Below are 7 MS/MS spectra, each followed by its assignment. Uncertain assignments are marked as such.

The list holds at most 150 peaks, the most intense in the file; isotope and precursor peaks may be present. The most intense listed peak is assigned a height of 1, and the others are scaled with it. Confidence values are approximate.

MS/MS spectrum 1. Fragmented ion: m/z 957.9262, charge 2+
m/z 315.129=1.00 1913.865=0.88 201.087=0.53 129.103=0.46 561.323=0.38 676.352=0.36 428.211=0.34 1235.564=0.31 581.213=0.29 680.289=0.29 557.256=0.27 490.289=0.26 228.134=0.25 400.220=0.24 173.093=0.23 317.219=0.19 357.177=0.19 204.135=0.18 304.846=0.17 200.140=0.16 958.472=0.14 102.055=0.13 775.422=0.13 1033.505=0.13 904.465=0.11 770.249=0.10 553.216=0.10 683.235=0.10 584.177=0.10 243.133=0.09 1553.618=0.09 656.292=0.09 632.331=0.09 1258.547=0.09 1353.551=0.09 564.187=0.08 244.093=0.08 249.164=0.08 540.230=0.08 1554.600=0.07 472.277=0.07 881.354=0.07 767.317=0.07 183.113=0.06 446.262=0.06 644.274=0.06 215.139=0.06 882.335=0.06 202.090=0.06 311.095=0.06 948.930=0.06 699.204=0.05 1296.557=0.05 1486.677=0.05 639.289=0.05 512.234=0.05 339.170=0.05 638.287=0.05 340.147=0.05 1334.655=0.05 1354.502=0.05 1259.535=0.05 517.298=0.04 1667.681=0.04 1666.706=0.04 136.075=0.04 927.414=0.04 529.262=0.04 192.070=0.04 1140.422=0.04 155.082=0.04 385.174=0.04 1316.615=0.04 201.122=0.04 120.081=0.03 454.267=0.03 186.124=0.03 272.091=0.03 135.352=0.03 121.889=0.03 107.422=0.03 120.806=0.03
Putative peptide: AENLEVSDEEVDAELTK with an aluminium ion in place of three protons (+23.958 Da); the site is not settled - fairly high
Protein: Trigger factor (tig, P80698)
Taxon: Bacillus subtilis
Observed mass: 1913.838 Da
What each peak is: {"490.29": "y4", "561.32": "y5", "676.35": "y6", "775.42": "y7", "904.47": "y8", "1033.51": "y9", "1235.56": "y11", "1334.66": "y12", "201.09": "b2", "315.13": "b3", "428.21": "b4", "581.21": "b5", "680.29": "b6", "767.32": "b7", "882.34": "b8", "1140.42": "b10", "1354.50": "b12", "1554.60": "b14", "1667.68": "b15", "129.10": "y1-H2O", "472.28": "y4-H2O", "1316.62": "y12-H2O", "564.19": "b5-NH3", "173.09": "a2", "400.22": "a4", "553.22": "a5", "948.93": "p-H2O^2+", "200.14": "int(NL-CO)", "215.14": "int(LT)", "228.13": "int(NL)", "243.13": "int(EL)", "244.09": "int(EN)", "357.18": "int(ENL)", "102.06": "immonium E", "202.09": "b2 13C"}

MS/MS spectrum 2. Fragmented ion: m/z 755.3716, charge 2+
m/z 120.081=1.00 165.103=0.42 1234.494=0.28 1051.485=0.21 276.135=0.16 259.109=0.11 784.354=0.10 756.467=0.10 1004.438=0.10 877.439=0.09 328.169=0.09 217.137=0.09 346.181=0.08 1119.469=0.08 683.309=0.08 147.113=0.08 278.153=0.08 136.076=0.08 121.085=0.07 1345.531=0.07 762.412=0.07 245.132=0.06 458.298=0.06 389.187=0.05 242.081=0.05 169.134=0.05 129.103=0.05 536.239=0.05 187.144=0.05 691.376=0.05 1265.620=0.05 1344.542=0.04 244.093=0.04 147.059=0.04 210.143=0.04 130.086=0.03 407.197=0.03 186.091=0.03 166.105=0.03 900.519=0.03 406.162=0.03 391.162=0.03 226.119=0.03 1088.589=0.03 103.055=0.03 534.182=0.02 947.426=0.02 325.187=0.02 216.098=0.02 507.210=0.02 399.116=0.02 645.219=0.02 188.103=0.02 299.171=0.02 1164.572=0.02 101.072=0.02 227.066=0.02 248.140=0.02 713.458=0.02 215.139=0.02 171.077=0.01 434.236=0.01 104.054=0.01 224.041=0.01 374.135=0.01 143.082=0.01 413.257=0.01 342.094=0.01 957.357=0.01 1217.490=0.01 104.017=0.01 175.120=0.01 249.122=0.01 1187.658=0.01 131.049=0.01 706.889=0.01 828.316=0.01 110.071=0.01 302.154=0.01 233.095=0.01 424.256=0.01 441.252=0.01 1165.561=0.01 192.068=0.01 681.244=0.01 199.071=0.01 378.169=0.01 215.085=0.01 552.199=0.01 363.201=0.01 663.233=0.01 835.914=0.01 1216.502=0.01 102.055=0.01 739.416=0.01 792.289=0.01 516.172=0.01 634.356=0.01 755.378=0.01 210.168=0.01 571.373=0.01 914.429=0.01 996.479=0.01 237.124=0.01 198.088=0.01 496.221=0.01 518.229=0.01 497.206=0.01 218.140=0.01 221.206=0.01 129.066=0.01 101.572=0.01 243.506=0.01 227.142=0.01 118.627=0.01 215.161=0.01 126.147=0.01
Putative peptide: IMTIC[+71.0371]N[+0.9840]AGSIATSR - fairly high
Protein: Methylthioribose-1-phosphate isomerase (mtnA, O31662)
Taxon: Bacillus subtilis
Observed mass: 1508.729 Da
What each peak is: {"175.12": "y1", "363.20": "y3", "434.24": "y4", "634.36": "y6", "691.38": "y7", "762.41": "y8", "877.44": "y9", "1051.49": "y10", "1164.57": "y11", "1265.62": "y12", "245.13": "b2", "346.18": "b3", "328.17": "b3-H2O", "441.25": "b4-H2O", "217.14": "a2", "755.38": "p^2+", "104.05": "immonium M", "218.14": "a2 13C"}

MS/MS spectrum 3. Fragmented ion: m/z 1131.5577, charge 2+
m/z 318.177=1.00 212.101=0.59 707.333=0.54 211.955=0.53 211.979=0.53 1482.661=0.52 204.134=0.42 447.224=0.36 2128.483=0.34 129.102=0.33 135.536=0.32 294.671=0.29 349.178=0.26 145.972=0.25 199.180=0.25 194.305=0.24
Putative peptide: LLGGGGPNIDC[+71.0371]DASVLM[+15.9949]LENGK selected as M+2 - low
Observed mass: 2261.101 Da (M+2 peak)
What each peak is: {"204.13": "y2", "318.18": "y3", "447.22": "y4", "707.33": "y6", "129.10": "y1-H2O", "199.18": "a2", "212.10": "int(GGP)"}

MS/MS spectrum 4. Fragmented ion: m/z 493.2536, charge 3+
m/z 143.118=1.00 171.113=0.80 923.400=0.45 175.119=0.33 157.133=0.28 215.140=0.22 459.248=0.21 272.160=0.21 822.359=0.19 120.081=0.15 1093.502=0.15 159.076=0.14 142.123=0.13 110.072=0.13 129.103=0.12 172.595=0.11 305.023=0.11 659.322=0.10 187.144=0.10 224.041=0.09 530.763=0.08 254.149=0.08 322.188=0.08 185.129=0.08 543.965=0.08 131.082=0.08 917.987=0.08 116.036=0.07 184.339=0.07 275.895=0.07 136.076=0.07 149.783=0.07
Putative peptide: VALTGLTM[+31.9898]AEHFR - fairly high
Molecular formula: C64H104N18O20S
Calculated monoisotopic mass: 1476.7395 Da
Share of listed intensity explained: 81%
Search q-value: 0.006
Protein: ATP synthase subunit beta (atpD, P37809)
Taxon: Bacillus subtilis
Observed mass: 1476.739 Da
What each peak is: {"175.12": "y1", "322.19": "y2", "459.25": "y3", "659.32": "y5", "822.36": "y6", "923.40": "y7", "1093.50": "y9", "171.11": "b2", "143.12": "a2", "131.08": "int(TG-CO)", "157.13": "int(AL-CO)", "159.08": "int(TG)", "185.13": "int(AL)", "187.14": "int(LT-CO)", "215.14": "int(LT)", "254.15": "int(LTG-H2O)", "272.16": "int(LTG)", "110.07": "immonium H", "120.08": "immonium F"}

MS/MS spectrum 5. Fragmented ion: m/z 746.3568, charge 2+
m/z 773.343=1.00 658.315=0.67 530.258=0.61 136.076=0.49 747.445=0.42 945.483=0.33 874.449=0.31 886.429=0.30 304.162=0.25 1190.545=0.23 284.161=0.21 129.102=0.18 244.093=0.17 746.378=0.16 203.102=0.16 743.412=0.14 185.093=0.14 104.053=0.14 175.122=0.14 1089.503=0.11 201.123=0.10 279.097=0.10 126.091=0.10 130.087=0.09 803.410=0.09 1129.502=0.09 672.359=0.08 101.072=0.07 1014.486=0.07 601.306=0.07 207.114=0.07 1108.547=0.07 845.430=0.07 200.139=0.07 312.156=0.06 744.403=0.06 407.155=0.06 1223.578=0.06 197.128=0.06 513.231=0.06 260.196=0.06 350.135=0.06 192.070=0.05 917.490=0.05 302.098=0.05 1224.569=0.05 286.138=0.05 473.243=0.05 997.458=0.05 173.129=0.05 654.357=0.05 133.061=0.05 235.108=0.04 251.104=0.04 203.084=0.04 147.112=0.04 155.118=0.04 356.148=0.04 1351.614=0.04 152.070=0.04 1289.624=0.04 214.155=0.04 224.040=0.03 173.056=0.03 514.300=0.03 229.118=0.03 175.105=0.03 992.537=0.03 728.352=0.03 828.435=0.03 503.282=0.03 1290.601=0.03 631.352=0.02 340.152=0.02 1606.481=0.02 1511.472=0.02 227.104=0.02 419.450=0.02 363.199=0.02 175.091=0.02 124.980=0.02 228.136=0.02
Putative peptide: TTVTDEDVQNELK - fairly high
Molecular formula: C61H102N16O27
Calculated monoisotopic mass: 1490.7100 Da
Share of listed intensity explained: 16%
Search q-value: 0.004
Protein: Trigger factor (tig, P80698)
Taxon: Bacillus subtilis
Observed mass: 1490.699 Da
What each peak is: {"147.11": "y1", "260.20": "y2", "503.28": "y4", "845.43": "y7", "1089.50": "y9", "1190.55": "y10", "1289.62": "y11", "203.10": "b2", "129.10": "y1-H2O", "130.09": "y1-NH3", "185.09": "b2-H2O", "284.16": "b3-H2O", "175.11": "a2", "101.07": "immonium Q"}

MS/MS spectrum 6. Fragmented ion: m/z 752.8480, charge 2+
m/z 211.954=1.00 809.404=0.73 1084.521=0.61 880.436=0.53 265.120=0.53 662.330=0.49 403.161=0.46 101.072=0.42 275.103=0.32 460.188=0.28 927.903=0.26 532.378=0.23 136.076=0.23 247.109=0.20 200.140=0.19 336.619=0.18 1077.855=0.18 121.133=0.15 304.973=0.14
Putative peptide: EYQGFAFGMGVE[+14.0157]R - very low
Observed mass: 1503.681 Da
What each peak is: {"662.33": "y6", "809.40": "y7", "880.44": "y8", "1084.52": "y10", "275.10": "b2-H2O", "403.16": "b3-H2O", "460.19": "b4-H2O", "265.12": "a2", "101.07": "immonium Q", "136.08": "immonium Y"}

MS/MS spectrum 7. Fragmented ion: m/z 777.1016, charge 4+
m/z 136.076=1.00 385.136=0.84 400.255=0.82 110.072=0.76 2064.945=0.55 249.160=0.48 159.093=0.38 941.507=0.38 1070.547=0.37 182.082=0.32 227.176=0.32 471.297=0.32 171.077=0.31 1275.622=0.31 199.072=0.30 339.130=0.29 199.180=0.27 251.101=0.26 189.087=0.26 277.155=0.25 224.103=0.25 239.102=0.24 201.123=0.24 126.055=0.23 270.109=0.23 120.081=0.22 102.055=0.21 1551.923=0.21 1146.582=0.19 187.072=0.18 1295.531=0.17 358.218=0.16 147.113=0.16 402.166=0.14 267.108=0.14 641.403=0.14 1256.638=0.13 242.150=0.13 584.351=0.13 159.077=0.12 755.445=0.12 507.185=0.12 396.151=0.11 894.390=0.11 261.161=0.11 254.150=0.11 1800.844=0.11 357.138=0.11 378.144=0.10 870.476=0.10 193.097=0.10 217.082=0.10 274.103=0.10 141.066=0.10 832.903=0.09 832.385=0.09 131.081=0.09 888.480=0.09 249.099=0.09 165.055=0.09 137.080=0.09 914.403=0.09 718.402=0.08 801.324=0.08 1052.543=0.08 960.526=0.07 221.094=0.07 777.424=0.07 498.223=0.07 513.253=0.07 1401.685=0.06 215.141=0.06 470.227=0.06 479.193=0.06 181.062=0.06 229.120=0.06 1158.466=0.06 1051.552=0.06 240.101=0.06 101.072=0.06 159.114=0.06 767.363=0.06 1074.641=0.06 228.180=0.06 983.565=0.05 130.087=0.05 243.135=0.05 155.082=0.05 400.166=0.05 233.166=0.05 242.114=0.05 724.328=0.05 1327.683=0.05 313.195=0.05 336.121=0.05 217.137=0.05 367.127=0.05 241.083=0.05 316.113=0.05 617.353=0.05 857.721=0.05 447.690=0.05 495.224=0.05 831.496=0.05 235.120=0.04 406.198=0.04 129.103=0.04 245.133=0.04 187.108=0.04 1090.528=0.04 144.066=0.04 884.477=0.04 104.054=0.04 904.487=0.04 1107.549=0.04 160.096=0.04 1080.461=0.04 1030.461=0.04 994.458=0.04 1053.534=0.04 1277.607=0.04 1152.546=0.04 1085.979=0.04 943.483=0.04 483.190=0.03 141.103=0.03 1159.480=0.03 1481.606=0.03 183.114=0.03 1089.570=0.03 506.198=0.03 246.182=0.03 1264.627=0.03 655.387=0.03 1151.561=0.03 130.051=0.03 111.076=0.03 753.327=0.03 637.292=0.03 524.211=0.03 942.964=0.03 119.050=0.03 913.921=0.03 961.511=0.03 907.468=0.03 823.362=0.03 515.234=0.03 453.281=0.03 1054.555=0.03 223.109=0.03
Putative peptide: ESADLQEEHPPYLIWHEDLHFDYGY selected as M+2 - fairly high
Molecular formula: C144H191N33O45
Calculated monoisotopic mass: 3102.3672 Da
Share of listed intensity explained: 36%
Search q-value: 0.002
Protein: Uncharacterized protein YkzT (ykzT, C0H406)
Taxon: Bacillus subtilis
Observed mass: 3104.377 Da (M+2 peak)
What each peak is: {"182.08": "y1", "239.10": "y2", "402.17": "y3", "801.32": "y6", "914.40": "y7", "1158.47": "y9", "1295.53": "y10", "1481.61": "y11", "2064.95": "y16", "217.08": "b2", "221.09": "y2-H2O", "199.07": "b2-H2O", "270.11": "b3-H2O", "385.14": "b4-H2O", "498.22": "b5-H2O", "102.06": "a1", "189.09": "a2", "274.10": "int(SAD)", "336.12": "int(DYG)", "378.14": "int(EEH-H2O)", "396.15": "int(EEH)", "483.19": "int(FDYG)", "524.21": "int(QEEH)", "101.07": "immonium Q", "110.07": "immonium H", "120.08": "immonium F", "136.08": "immonium Y", "159.09": "immonium W", "111.08": "immonium H 13C", "137.08": "immonium Y 13C", "160.10": "immonium W 13C"}

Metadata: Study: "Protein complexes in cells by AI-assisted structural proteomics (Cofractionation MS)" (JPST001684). Taxonomy: Bacillus subtilis subsp. subtilis str. 168. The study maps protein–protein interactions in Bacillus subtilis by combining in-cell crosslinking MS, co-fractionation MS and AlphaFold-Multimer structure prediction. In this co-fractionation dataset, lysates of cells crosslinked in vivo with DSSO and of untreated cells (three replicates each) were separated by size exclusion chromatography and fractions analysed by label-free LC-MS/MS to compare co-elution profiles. Enzyme: trypsin. The experiment used Q Exactive as its mass spectrometer.